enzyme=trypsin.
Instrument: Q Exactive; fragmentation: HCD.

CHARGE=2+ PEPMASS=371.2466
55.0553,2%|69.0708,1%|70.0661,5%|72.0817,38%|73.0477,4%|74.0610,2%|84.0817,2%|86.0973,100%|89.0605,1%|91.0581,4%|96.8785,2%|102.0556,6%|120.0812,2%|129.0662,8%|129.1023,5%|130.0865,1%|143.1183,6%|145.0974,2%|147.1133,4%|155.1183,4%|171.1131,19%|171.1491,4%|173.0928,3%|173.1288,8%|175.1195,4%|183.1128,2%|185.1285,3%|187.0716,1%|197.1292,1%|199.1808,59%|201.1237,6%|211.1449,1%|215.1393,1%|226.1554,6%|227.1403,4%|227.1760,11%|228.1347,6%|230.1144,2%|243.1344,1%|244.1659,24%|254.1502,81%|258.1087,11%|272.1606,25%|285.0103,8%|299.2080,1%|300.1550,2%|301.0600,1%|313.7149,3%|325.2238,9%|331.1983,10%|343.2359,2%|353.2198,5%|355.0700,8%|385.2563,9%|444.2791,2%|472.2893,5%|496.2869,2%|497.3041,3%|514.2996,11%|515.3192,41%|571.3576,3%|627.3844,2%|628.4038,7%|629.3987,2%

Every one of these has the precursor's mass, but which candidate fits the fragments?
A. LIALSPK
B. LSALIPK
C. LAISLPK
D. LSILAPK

A, sequence LIALSPK.

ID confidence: 0.99
Annotated peaks: 70.0661 is imm. P, 84.0817 is imm. K-NH3, 86.0973 is imm. L/I, 129.1023 is y1-H2O, 130.0865 is y1-NH3, 147.1133 is y1, 173.1288 is internal-LS-CO, 183.1128 is internal-LS-H2O, 185.1285 is internal-IA, 199.1808 is a2, 201.1237 is internal-LS, 226.1554 is y2-H2O, 227.1403 is y2-NH3, 227.1760 is b2, 244.1659 is y2, 254.1502 is internal-ALS-H2O, 272.1606 is internal-ALS, 331.1983 is y3, 444.2791 is y4, 497.3041 is y5-H2O, 515.3192 is y5, 628.4038 is y6